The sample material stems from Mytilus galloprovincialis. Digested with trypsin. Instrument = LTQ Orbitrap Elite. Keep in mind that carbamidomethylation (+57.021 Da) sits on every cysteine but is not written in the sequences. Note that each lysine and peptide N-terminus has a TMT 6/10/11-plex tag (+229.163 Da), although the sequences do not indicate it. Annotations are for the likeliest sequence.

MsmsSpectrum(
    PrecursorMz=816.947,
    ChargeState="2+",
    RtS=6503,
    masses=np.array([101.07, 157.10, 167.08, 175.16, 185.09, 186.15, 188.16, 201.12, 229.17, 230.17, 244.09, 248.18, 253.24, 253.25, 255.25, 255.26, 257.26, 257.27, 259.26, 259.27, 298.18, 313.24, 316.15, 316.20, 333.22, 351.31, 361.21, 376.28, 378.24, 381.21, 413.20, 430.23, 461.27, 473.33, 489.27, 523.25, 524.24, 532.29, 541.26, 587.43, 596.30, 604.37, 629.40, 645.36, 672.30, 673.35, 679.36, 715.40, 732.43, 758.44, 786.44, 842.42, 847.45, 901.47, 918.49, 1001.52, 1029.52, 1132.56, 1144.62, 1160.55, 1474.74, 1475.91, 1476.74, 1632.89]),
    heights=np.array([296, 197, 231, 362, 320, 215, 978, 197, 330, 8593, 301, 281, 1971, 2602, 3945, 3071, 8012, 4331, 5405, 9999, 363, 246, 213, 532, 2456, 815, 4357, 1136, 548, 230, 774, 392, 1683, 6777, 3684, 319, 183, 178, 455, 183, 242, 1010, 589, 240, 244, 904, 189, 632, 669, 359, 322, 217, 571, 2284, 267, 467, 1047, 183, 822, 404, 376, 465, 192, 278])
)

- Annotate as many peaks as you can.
  376.28	y_1+
473.33	y_2+
604.37	y_3+
732.43	y_4+
847.45	y_5+
1144.62	y_8+
361.21	b_1+
489.27	b_2+
673.35	b_4+
786.44	b_5+
901.47	b_6+
1029.52	b_7+
1160.55	b_8+
715.40	y_4-NH3+
333.22	a_1+
461.27	a_2+
645.36	a_4+
758.44	a_5+
1632.89	parent+
298.18	internal PSL
316.15	internal SLD
413.20	internal PSLD
541.26	internal PSLDQ
672.30	internal PSLDQM
101.07	Q immonium
230.17	intact tag

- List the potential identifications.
  - MQPSLDQMPK	secure

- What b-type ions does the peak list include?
  b1, b2, b4, b5, b6, b7 and b8.

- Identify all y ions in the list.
  y1, y2, y3, y4, y5 and y8.